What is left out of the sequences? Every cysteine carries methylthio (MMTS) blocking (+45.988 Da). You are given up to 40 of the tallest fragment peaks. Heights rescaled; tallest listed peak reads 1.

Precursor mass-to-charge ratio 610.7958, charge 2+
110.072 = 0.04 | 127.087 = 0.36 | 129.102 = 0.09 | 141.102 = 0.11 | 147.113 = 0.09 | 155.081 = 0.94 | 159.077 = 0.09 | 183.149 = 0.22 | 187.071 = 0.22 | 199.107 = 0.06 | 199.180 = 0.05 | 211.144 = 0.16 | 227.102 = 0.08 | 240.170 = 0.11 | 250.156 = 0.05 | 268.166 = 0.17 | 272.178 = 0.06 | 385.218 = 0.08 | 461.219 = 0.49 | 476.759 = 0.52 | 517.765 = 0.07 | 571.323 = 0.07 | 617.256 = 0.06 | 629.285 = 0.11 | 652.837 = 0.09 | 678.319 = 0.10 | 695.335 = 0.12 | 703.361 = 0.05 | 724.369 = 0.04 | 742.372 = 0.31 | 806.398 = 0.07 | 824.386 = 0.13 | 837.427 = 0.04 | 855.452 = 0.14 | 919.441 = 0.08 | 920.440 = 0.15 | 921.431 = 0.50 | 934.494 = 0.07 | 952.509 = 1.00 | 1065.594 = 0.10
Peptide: GELPEFQDGTK
How sure: 99%
Next best: nothing close
Intensity explained: 26%; Bonds covered: 5 of 10; Protein match: AH receptor-interacting protein (Aip, Q5FWY5); Protein positions: 23-33; Protein's organism: Rattus norvegicus; Measured neutral mass: 1219.577 Da
Peaks accounted for: {"129.102": "y1-18", "147.113": "y1", "159.077": "a2", "187.071": "b2", "461.219": "y8^2", "517.765": "y9^2", "617.256": "int. PEFQD", "695.335": "y6", "824.386": "y7", "921.431": "y8"}
Looks chimeric with: GPLPIIEDTHK, 2+, precursor 610.34. Ions: b2 155.081, b3 268.166, y3 385.218, y5 629.285, y6 742.372, y7 855.452, y8 952.509, y9 1065.594

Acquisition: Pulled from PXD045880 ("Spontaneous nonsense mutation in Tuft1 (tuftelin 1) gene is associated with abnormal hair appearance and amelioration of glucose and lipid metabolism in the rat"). Sample source (organism): Rattus norvegicus. Protein cleavage by trypsin. Acquisition details: instrument Orbitrap Exploris 480, fragmentation HCD.